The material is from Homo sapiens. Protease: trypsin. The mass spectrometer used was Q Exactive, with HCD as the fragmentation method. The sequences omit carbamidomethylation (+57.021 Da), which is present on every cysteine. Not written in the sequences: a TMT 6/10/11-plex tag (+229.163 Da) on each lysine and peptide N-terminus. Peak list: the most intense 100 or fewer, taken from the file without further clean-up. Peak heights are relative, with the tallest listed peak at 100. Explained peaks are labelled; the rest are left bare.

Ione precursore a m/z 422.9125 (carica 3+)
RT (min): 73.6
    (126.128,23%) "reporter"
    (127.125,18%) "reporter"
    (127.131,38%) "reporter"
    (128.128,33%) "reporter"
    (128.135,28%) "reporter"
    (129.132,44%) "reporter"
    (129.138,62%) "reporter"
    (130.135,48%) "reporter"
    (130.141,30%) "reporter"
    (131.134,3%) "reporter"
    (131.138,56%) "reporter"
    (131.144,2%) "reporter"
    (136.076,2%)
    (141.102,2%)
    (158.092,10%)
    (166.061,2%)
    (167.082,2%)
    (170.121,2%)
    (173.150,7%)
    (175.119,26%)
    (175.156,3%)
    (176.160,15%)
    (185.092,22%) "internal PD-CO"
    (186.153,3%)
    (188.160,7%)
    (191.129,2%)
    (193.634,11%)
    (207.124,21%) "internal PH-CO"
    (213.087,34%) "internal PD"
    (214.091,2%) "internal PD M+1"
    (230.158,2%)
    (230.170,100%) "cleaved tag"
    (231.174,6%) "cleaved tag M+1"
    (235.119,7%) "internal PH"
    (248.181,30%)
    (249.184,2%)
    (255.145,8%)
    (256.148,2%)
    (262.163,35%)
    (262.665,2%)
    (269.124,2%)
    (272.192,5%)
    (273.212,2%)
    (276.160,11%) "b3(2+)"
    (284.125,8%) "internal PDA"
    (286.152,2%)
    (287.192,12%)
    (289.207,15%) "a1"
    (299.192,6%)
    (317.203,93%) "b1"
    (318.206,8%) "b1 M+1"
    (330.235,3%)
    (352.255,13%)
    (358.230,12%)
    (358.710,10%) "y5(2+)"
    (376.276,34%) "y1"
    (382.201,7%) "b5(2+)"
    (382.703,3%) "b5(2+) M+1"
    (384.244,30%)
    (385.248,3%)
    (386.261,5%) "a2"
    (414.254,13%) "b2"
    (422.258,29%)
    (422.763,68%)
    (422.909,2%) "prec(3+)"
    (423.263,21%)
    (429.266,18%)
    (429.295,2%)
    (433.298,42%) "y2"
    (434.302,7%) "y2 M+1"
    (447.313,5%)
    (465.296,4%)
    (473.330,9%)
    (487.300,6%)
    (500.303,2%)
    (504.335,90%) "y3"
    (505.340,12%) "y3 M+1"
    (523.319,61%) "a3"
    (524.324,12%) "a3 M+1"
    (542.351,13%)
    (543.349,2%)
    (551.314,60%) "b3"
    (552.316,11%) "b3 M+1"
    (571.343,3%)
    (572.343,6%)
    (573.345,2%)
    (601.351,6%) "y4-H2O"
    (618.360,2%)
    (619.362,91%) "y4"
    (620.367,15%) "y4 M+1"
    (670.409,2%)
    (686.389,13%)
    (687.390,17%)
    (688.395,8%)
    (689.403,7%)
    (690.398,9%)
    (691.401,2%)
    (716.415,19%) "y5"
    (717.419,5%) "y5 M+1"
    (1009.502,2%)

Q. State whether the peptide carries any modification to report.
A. Nope.

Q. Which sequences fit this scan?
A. SPHPDAGK
Conf.: 0.99

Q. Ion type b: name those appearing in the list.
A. b1, b2, b3 and b5.

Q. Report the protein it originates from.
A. Rap1 GTPase-activating protein 1 (RAP1GAP, P47736), residues 631 to 638.